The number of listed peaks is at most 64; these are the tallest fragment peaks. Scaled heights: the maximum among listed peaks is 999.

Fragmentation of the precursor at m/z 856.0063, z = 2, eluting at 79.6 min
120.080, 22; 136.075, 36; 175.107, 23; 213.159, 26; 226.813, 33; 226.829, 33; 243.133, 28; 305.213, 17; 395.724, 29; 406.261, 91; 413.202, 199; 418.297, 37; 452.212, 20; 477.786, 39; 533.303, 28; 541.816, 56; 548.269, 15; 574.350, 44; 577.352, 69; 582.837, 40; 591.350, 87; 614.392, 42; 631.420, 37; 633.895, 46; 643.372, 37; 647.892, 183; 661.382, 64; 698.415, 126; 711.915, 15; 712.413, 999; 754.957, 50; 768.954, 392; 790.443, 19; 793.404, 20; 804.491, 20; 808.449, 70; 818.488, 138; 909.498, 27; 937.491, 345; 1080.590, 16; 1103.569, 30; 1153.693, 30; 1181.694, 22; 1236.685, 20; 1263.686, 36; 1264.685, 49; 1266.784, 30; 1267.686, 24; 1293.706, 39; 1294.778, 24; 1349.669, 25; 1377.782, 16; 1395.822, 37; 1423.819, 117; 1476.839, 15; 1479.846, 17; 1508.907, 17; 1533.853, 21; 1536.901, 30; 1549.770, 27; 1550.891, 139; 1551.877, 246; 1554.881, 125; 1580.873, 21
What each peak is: 175.11: y2 | 1080.59: y10 | 1236.69: y11 | 1293.71: y12 | 418.30: b1 | 631.42: b3 | 477.79: b6^2 | 541.82: b7^2 | 1181.69: b8 | 591.35: b8^2 | 1294.78: b9 | 647.89: b9^2 | 1423.82: b10 | 712.41: b10^2 | 1536.90: b11 | 768.95: b11^2 | 818.49: b12^2 | 614.39: b3-NH3 | 533.30: b7-NH3^2 | 582.84: b8-NH3^2 | 1153.69: a8 | 1266.78: a9 | 1395.82: a10 | 1508.91: a11 | 213.16: int VL | 243.13: int LE | 452.21: int PPEQ | 305.21: cleaved tag
Match: (+304.21)-IGRPPEQVLEIVG (secure, 99%)
Mods: a TMTpro tag on the N-terminus | Theoretical neutral mass: 1710.0001 Da | Precursor mass error: -1.2 ppm | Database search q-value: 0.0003 | Neutral mass: 1709.998 Da | Order taken from the database: P4-E6

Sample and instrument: enzyme=trypsin. Analysis was carried out on Orbitrap Fusion Lumos.